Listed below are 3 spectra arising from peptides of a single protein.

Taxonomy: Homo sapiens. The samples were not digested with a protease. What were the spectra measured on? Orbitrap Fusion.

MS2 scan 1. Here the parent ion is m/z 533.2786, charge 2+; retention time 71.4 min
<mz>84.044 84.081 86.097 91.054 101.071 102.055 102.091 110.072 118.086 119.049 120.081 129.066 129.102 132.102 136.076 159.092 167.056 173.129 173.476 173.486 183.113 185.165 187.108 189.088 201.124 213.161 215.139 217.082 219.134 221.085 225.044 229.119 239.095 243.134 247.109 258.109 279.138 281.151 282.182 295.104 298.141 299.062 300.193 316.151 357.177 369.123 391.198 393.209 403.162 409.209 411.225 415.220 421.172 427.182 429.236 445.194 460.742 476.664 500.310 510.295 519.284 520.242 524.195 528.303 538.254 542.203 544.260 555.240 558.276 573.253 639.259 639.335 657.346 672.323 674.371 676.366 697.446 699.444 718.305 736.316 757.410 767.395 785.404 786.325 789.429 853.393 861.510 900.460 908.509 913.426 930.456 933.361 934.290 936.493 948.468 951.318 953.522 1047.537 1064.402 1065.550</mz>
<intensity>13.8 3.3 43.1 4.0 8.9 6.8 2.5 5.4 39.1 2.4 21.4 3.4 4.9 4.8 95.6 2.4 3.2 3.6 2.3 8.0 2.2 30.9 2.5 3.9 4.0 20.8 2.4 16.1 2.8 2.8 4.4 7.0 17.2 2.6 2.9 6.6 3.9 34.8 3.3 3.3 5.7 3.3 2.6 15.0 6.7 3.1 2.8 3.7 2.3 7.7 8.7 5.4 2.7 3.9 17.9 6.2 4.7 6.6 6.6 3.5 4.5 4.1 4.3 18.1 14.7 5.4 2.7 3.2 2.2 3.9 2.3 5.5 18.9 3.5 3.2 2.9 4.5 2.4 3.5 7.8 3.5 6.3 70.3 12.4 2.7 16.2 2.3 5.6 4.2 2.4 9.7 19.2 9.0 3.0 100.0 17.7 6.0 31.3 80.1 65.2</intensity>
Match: IVSEVEQYV
Certainty: 99%
Alternative assignments: none found
Peak identities: 948.468 = b8, 136.076 = imm Y, 785.404 = b7, 1065.550 = prec, 86.097 = imm L/I, 118.086 = y1, 281.151 = y2, 185.165 = a2, 213.161 = b2, 657.346 = b6, 528.303 = b5, 429.236 = b4, 853.393 = y7, 217.082 = int. SE, 316.151 = int. VSE, 538.254 = y4, 84.044 = imm E-H2O, 930.456 = b8-H2O, 101.071 = imm Q, 411.225 = b4-H2O, 409.209 = y3, 229.119 = int. EV, 102.055 = imm E, 357.177 = int. VEQ, 500.310 = a5, 258.109 = int. EQ, 767.395 = b7-H2O, 445.194 = int. SEVE, 298.141 = int. VSE-H2O, 639.335 = b6-H2O, 415.220 = int. VSEV, 520.242 = y4-H2O, 201.124 = int. EV-CO, 189.088 = int. SE-CO, 510.295 = b5-H2O, 757.410 = a7, 282.182 = b3-H2O, 391.198 = y3-H2O, 421.172 = int. EQY, 300.193 = b3, 187.108 = int. VS, 403.162 = int. EQY-H2O

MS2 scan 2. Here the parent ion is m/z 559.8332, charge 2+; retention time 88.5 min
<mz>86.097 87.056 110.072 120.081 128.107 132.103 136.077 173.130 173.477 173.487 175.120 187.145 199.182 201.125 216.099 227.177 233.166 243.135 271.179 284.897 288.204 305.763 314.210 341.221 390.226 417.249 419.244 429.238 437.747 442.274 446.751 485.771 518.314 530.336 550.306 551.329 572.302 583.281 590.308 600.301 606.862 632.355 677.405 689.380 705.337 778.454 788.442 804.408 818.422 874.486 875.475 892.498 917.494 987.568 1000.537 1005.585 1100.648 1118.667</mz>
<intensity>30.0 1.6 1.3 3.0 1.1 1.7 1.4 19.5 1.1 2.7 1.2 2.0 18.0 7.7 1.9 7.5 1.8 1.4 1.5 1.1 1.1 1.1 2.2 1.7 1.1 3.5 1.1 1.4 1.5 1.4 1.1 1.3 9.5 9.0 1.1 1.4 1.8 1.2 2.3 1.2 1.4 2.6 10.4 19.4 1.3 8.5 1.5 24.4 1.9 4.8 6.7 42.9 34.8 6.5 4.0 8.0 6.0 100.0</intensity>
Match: LLNTFLERL
Certainty: 99%
Alternative assignments: none found
Peak identities: 1118.667 = prec, 892.498 = y7, 86.097 = imm L/I, 199.182 = a2, 677.405 = y5, 530.336 = y4, 778.454 = y6, 1005.585 = y8, 227.177 = b2, 875.475 = y7-NH3, 987.568 = b8, 874.486 = y7-H2O, 417.249 = y3, 120.081 = imm F, 341.221 = b3, 132.103 = y1, 87.056 = imm N, 271.179 = y2-NH3, 437.747 = y7-H2O^2+, 442.274 = b4, 551.329 = prec-NH3^2+, 485.771 = b8-NH3^2+, 288.204 = y2, 446.751 = y7^2+

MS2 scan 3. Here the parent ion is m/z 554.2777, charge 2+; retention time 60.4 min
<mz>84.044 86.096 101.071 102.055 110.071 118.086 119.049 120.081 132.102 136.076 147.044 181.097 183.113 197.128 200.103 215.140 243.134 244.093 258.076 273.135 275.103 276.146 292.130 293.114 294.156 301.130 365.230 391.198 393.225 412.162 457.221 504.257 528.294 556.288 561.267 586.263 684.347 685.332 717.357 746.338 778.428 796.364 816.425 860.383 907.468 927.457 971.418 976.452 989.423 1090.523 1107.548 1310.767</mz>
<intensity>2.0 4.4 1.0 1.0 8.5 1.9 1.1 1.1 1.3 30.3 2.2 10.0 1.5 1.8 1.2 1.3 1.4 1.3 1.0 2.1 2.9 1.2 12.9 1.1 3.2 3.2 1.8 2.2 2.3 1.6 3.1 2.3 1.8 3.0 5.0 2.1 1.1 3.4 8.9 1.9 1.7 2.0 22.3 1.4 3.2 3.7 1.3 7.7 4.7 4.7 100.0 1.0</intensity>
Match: YQVGVHYEL
Certainty: 99%
Alternative assignments: none found
Peak identities: 1107.548 = prec, 136.076 = imm Y, 816.425 = y7, 292.130 = b2, 717.357 = y6, 110.071 = imm H, 976.452 = b8, 561.267 = y4, 86.096 = imm L/I, 927.457 = y8-NH3, 294.156 = int. GVH, 457.221 = int. GVHY, 275.103 = b2-NH3, 393.225 = int. VGVH, 391.198 = b3, 84.044 = imm E-H2O, 243.134 = y2-H2O, 132.102 = y1, 684.347 = b6, 102.055 = imm E, 101.071 = imm Q

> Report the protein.
Cytoplasmic dynein 1 heavy chain 1 (DYNC1H1, Q14204).